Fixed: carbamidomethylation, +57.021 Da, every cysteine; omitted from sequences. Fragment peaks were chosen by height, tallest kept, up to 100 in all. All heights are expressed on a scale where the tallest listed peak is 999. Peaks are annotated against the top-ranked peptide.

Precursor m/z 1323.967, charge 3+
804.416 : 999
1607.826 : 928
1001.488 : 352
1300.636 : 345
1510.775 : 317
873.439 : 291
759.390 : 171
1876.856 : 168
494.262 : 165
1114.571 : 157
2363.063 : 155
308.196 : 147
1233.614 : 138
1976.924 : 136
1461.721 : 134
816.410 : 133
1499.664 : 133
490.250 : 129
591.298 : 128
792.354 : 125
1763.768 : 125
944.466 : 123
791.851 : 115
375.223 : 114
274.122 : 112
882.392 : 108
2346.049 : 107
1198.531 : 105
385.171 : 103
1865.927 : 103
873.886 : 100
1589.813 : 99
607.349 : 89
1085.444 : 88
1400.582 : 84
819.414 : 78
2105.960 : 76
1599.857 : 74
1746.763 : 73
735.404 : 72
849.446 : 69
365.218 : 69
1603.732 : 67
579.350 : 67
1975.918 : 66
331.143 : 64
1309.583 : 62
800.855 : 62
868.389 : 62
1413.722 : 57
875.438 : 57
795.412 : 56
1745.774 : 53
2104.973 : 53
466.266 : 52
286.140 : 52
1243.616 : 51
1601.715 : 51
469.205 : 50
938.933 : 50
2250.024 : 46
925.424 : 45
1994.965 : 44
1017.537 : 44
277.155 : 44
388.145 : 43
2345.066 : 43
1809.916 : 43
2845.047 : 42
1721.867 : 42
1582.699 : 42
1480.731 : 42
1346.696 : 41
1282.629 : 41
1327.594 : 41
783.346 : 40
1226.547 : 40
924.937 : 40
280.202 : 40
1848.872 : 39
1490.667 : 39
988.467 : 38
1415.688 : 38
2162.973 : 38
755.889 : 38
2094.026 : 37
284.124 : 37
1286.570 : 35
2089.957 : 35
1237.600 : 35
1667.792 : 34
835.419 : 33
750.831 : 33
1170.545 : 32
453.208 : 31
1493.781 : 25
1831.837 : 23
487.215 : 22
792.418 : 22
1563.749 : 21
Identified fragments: y3+ +IDK 375.22 | y4+ +D 490.25 | y5+ +T 591.30 | y7+ +PA 759.39 | y8+ +G 816.41 | y9+ +G 873.44 | y10+ +A 944.47 | y11+ +G 1001.49 | y12+ +L 1114.57 | y13+ +E 1243.62 | y14+ +G 1300.64 | y15+ +I 1413.72 | y16+ +P 1510.78 | y16++ 755.89 | y17+ +P 1607.83 | y17++ 804.42 | y18+ +N 1721.87 | y20+ +GS 1865.93 | y21+ +E 1994.97 | y22+ +V 2094.03 | y37++ 1848.87 | b2+ +CL 274.12 | b3+ +G 331.14 | b10+ 1085.44 | b11+ +I 1198.53 | b13+ +SD 1400.58 | b14+ +V 1499.66 | b15++ +T 800.86 | b16+ +Y 1763.77 | b16++ 882.39 | b17+ +I 1876.86 | b17++ 938.93 | b18+ +V 1975.92 | b18++ 988.47 | b19+ +E 2104.97 | b22+ +GSN 2363.06 | y14-H2O+ 1282.63 | y17-H2O+ 1589.81 | y17-H2O++ 795.41 | b15-H2O+ 1582.70 | b15-H2O++ 791.85 | b16-H2O+ 1745.77 | b22-H2O+ 2345.07 | b22-NH3+ 2346.05 | a11+ 1170.55 | YI internal 277.16 | VEG internal 286.14 | PPI internal 308.20 | PPIG internal 365.22 | PATD internal 385.17 | EGSN internal 388.15 | HISD internal 453.21 | PPIGE internal 494.26 | b15-H2O++ iso1 792.35 | b16-H2O+ iso1 1746.76 | b18+ iso1 1976.92 | b19+ iso1 2105.96
Candidates:
- CLGGTECGIHISDVTYIVEGSNPPIGELGAGGPATDIDK (confident, 99%)
Cleavages seen: 26 of 38; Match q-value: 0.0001

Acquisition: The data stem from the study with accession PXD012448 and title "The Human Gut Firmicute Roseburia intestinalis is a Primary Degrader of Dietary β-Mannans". Source species: Roseburia intestinalis L1-82. Experimental condition: strain: L1-82; genome: PRJNA30005; medium: YCFA with 0.5% glucose; time: mid-exponential phase. Enzyme: trypsin. Fragment spectra were generated by HCD and measured on Q Exactive.